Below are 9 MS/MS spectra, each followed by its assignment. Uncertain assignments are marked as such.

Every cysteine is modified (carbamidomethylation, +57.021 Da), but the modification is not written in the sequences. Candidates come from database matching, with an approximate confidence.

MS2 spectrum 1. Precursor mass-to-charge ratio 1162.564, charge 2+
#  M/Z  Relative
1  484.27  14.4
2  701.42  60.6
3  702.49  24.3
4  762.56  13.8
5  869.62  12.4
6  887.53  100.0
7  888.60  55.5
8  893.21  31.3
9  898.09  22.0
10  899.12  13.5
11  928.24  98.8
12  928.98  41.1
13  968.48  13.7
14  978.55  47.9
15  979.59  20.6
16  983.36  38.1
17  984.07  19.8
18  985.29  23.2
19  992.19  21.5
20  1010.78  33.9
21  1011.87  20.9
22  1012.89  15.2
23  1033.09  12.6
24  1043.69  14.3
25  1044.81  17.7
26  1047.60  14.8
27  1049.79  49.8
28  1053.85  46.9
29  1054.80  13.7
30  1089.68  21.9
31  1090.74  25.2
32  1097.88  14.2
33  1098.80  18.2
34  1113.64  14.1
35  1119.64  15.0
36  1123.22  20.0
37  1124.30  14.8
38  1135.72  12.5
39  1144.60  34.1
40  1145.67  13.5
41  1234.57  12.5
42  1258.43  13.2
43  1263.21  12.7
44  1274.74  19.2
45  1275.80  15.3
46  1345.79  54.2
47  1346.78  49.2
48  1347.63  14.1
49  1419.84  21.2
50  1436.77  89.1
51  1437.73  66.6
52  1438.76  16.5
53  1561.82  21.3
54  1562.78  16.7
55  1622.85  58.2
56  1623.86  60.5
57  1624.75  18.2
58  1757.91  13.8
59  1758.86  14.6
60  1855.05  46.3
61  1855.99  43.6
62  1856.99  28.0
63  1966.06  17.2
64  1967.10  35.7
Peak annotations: 701.42 [y(7)], 887.53 [y(8)], 1089.68 [y(10)], 1274.74 [y(12)], 1345.79 [y(13)], 1561.82 [y(15)], 1757.91 [y(17)], 1855.05 [y(18)], 928.24 [y(18)^2+], 992.19 [y(19)^2+], 762.56 [b(7)], 978.55 [b(9)], 1234.57 [b(12)], 1436.77 [b(14)], 1622.85 [b(15)], 1053.85 [b(20)^2+], 869.62 [y(8)-H2O], 1966.06 [y(19)-NH3], 1049.79 [y(20)^2+ or b(10)], 702.49 [y(7) isotope], 888.60 [y(8) isotope], 979.59 [b(9) isotope], 1275.80 [y(12) isotope], 1346.78 [y(13) isotope], 1437.73 [b(14) isotope], 1562.78 [y(15) isotope], 1623.86 [b(15) isotope], 1758.86 [y(17) isotope], 1855.99 [y(18) isotope]
Interpretation: KPDQPPVTDAGQSDWPTLGDAK isolated at M+1 [99%]
Modified residues: none
Matched intensity: 63%
Neutral mass: 2323.113 Da (M+1 peak)

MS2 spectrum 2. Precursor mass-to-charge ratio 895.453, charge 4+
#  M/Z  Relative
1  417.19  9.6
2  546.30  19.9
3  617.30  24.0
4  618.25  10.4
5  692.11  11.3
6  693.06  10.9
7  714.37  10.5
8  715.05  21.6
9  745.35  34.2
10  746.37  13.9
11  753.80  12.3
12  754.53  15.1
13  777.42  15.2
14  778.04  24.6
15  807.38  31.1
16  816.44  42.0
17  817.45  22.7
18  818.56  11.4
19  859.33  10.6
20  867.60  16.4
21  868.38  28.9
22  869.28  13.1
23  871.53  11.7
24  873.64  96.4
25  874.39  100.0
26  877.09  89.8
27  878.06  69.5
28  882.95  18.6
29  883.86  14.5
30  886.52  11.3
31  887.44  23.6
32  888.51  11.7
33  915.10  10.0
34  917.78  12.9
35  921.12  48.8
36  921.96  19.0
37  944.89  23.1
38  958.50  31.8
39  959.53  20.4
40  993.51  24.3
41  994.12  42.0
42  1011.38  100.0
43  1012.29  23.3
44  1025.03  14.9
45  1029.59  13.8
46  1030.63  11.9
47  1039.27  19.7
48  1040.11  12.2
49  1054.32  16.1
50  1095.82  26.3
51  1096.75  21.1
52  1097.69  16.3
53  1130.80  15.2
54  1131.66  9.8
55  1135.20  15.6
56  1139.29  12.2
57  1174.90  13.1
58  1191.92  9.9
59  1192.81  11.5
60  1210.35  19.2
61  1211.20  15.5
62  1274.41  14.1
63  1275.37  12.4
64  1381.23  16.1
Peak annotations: 417.19 [y(3)], 546.30 [y(4)], 617.30 [y(5)], 745.35 [y(6)], 816.44 [y(7)], 887.44 [y(8)], 958.50 [y(9)], 1029.59 [y(10)], 917.78 [b(18)^2+], 1039.27 [b(20)^2+], 1095.82 [b(21)^2+], 1139.29 [b(22)^2+], 1174.90 [b(23)^2+], 1210.35 [b(24)^2+], 1274.41 [b(25)^2+], 618.25 [y(5) isotope], 746.37 [y(6) isotope], 817.45 [y(7) isotope], 888.51 [y(8) isotope], 959.53 [y(9) isotope]
Interpretation: AASGAGSQQLQQQVTHLQNELSAAQAAAAQAEELR isolated at M+3 [90%]
Modified residues: none
Matched intensity: 26%
Neutral mass: 3577.783 Da (M+3 peak)

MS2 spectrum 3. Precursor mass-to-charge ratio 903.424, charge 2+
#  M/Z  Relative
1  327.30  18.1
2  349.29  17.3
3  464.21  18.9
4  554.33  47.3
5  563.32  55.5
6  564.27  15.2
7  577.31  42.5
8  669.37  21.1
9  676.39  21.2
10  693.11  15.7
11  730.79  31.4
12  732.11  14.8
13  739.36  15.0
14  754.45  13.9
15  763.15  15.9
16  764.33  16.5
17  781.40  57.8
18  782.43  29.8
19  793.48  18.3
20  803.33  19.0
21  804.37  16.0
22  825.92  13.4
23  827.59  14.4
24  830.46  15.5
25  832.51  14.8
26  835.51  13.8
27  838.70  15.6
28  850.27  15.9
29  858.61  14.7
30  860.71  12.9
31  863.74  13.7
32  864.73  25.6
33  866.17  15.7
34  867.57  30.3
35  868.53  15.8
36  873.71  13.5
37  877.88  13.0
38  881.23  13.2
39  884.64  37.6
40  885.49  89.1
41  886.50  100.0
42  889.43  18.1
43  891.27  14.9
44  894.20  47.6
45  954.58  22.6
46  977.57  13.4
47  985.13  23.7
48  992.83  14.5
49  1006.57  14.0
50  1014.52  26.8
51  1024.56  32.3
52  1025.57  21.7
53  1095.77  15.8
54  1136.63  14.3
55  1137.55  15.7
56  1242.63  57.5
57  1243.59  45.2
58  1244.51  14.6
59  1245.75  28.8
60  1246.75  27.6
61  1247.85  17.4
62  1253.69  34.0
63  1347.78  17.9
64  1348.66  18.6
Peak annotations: 563.32 [y(5)], 1136.63 [y(10)], 1347.78 [y(12)], 867.57 [y(15)^2+], 669.37 [b(6)], 1242.63 [b(11)], 894.20 [precursor-H2O^2+], 564.27 [y(5) isotope], 1243.59 [b(11) isotope], 1348.66 [y(12) isotope]
Interpretation: ATREPNPNSCDAVFAR isolated at M+1 [60%]
Neutral mass: 1804.833 Da (M+1 peak)

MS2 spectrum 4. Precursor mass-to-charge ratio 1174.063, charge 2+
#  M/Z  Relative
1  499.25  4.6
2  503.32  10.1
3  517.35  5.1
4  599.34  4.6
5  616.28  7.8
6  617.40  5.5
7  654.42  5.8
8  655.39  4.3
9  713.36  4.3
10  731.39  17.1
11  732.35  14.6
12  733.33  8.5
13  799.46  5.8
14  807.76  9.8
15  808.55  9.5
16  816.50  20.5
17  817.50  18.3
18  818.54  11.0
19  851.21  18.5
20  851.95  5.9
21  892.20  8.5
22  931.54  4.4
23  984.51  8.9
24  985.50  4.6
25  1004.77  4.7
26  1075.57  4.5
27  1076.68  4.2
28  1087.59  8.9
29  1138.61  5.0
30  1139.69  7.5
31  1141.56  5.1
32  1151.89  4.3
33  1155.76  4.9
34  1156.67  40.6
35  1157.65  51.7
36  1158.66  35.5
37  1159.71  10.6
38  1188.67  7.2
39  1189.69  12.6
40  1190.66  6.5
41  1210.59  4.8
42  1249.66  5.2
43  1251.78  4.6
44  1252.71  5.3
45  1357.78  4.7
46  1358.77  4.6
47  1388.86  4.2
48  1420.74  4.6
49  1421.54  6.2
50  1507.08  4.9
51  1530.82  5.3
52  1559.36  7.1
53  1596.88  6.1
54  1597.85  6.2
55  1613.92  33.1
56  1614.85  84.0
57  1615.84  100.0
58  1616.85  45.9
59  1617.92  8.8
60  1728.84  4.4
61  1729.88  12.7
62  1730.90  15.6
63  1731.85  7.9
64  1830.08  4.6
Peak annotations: 503.32 [y(4)], 816.50 [y(7)], 931.54 [y(8)], 1156.67 [y(11)], 1613.92 [y(15)], 807.76 [y(15)^2+], 1728.84 [y(16)], 517.35 [b(5)], 616.28 [b(6)], 731.39 [b(7)], 1075.57 [b(10)], 1188.67 [b(11)], 799.46 [y(7)-NH3], 984.51 [y(9)-H2O], 1138.61 [y(11)-H2O], 1139.69 [y(11)-NH3], 1251.78 [y(12)-H2O], 1252.71 [y(12)-NH3], 1596.88 [y(15)-NH3], 499.25 [b(5)-H2O], 599.34 [b(6)-NH3], 713.36 [b(7)-H2O], 1597.85 [y(15)-NH3 isotope]
Interpretation: TAACLVDPCSIPGADGQKPVCK isolated at M+3 [90%]
Modified residues: only the fixed ones
Matched intensity: 28%
Neutral mass: 2346.111 Da (M+3 peak)

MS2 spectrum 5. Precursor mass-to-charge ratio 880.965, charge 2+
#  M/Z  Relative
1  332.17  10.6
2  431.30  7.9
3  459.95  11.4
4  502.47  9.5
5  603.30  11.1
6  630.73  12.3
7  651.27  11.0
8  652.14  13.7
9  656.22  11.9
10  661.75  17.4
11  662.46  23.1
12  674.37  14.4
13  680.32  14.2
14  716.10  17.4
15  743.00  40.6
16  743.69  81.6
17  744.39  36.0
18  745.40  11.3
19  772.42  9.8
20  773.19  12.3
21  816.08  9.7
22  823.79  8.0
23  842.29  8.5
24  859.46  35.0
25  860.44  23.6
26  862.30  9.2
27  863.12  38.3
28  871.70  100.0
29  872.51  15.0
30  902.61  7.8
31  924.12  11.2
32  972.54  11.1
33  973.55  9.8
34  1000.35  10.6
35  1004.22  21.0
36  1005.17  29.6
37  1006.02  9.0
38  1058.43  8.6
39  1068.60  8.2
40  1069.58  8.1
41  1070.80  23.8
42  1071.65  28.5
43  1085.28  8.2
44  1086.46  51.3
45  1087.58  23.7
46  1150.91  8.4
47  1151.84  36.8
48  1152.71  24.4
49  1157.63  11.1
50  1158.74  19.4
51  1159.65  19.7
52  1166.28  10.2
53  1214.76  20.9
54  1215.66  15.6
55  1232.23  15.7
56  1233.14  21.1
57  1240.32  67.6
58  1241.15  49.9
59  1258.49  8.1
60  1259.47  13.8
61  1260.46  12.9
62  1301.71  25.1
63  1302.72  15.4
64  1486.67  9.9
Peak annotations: 332.17 [y(3)], 431.30 [y(4)], 674.37 [y(7)], 745.40 [y(8)], 859.46 [y(9)], 972.54 [y(10)], 1157.63 [y(12)], 1214.76 [y(13)], 1301.71 [y(14)], 651.27 [y(14)^2+], 716.10 [y(15)^2+], 772.42 [y(16)^2+], 816.08 [y(17)^2+], 1258.49 [b(13)], 656.22 [b(7)-H2O], 1058.43 [a(11)], 603.30 [y(6) or b(6)], 1086.46 [b(11) or y(11)], 871.70 [precursor-H2O^2+], 860.44 [y(9) isotope], 1215.66 [y(13) isotope], 1302.72 [y(14) isotope]
Interpretation: ESLESGANINAATAVGKK isolated at M+1 [99%]
Modified residues: none
Matched intensity: 34%
Neutral mass: 1759.915 Da (M+1 peak)

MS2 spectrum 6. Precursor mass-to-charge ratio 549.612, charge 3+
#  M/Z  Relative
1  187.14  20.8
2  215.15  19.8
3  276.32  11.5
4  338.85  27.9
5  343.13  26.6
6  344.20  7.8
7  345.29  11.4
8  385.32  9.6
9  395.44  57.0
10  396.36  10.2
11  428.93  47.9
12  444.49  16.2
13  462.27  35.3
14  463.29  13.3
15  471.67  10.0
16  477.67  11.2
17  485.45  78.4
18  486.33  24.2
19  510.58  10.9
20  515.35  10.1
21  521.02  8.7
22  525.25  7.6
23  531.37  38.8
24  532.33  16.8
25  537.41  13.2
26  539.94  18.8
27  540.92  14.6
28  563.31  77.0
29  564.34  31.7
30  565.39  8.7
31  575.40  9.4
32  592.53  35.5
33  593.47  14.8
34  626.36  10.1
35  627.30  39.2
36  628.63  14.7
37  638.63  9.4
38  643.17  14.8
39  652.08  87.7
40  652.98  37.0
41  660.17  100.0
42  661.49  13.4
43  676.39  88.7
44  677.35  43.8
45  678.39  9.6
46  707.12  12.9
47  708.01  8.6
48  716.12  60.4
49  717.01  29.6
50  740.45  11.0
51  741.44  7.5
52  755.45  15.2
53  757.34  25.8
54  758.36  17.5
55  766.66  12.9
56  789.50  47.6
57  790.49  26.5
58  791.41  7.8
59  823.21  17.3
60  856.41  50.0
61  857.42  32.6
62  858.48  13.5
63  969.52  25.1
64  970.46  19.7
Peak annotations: 462.27 [y(4)], 563.31 [y(5)], 676.39 [y(6)], 338.85 [y(6)^2+], 789.50 [y(7)], 395.44 [y(7)^2+], 510.58 [y(9)^2+], 652.08 [y(12)^2+], 716.12 [y(13)^2+], 215.15 [b(2)], 343.13 [b(3)], 626.36 [b(6)], 757.34 [b(7)], 856.41 [b(8)], 428.93 [b(8)^2+], 969.52 [b(9)], 485.45 [b(9)^2+], 592.53 [b(11)^2+], 187.14 [a(2) or y(2)-NH3], 463.29 [y(4) isotope], 564.34 [y(5) isotope], 677.35 [y(6) isotope], 790.49 [y(7) isotope], 857.42 [b(8) isotope], 970.46 [b(9) isotope]
Interpretation: DVQPGEMVIITEEGK isolated at M+2 [99%]
Modified residues: none
Matched intensity: 60%
Neutral mass: 1645.814 Da (M+2 peak)

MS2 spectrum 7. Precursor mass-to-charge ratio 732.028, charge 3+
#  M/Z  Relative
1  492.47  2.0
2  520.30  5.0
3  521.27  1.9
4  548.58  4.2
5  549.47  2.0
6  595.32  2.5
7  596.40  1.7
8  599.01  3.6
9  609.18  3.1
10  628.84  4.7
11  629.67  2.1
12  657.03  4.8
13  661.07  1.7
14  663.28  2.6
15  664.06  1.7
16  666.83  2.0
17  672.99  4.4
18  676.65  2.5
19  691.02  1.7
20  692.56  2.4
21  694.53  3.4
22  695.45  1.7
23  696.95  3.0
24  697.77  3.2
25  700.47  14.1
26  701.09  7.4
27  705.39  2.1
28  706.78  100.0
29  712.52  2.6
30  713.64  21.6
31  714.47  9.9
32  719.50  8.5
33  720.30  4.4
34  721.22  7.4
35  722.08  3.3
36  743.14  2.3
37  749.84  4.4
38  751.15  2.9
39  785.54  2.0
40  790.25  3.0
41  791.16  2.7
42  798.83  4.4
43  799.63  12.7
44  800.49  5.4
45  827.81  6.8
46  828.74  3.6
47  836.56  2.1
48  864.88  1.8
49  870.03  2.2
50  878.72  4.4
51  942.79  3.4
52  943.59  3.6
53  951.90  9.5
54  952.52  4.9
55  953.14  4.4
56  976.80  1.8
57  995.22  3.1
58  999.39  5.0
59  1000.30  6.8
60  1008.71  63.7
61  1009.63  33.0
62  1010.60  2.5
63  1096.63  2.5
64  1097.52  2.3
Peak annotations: 595.32 [y(6)], 1096.63 [y(11)], 951.90 [b(18)^2+]
Interpretation: ASHSILMELLTDEGVGTM(+15.99)ITG isolated at M+3 [45%]
Neutral mass: 2193.062 Da (M+3 peak)

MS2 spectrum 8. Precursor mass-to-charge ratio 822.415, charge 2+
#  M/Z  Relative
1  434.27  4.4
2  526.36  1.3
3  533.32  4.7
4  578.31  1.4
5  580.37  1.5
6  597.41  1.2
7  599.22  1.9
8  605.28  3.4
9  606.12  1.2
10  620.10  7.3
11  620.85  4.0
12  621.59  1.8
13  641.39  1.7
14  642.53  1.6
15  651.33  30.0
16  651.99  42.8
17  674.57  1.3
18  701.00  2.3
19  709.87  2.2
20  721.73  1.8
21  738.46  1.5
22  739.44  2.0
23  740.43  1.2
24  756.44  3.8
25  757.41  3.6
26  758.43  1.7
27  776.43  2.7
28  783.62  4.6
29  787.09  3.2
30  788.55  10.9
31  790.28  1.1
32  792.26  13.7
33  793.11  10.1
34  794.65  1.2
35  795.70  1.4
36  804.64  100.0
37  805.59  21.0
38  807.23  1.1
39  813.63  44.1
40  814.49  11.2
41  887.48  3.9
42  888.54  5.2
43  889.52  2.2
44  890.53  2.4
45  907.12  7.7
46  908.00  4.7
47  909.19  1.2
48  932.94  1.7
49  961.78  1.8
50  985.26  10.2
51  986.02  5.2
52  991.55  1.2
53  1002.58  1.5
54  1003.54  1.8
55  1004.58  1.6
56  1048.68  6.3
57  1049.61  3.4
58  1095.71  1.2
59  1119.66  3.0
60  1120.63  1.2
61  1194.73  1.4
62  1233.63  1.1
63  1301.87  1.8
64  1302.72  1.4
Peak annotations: 887.48 [y(7)], 756.44 [b(6)], 985.26 [y(8)-NH3], 739.44 [b(6)-NH3], 740.43 [b(6)-NH3 isotope]
Interpretation: QLRQDDYVVSTYR isolated at M+1 [45%]
Neutral mass: 1642.815 Da (M+1 peak)

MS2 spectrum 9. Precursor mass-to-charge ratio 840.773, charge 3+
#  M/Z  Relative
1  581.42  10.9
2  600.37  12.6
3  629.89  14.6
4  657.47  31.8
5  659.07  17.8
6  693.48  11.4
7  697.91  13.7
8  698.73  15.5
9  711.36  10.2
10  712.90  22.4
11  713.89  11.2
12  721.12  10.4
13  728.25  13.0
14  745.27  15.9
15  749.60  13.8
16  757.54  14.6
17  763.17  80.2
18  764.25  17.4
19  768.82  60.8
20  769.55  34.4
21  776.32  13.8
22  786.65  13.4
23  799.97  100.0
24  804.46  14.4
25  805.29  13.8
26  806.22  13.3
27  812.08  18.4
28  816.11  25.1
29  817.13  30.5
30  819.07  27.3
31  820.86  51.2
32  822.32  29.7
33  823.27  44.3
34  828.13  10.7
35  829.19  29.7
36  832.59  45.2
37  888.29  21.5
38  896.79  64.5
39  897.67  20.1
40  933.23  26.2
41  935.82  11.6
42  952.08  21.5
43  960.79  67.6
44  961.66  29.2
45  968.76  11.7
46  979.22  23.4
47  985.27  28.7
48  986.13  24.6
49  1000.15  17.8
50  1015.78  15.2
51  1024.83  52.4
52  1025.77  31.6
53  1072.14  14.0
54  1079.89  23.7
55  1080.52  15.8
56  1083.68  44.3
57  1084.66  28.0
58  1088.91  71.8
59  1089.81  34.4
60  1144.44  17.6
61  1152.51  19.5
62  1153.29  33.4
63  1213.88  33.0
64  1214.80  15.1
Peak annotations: 745.27 [y(8)], 1083.68 [y(12)], 712.90 [y(16)^2+], 832.59 [y(19)^2+], 896.79 [y(20)^2+], 960.79 [y(21)^2+], 1024.83 [y(22)^2+], 1088.91 [y(23)^2+], 1152.51 [y(24)^2+], 768.82 [y(24)^3+], 600.37 [b(5)], 728.25 [b(6)], 1084.66 [y(12) isotope]
Interpretation: SQQQQQQPAAAAAKPAVAAVAGQDGK isolated at M+1 [75%]
Neutral mass: 2519.297 Da (M+1 peak)

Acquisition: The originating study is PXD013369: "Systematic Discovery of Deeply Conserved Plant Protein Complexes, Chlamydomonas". The sample is from Chlamydomonas reinhardtii. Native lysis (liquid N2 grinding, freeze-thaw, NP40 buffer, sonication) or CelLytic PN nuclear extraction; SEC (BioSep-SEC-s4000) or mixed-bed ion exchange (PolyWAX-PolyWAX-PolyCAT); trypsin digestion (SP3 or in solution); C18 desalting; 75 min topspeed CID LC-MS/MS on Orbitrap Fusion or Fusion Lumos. Enzymatic digestion was performed using trypsin. Fragment masses are of low resolution, good to about 0.5 m/z.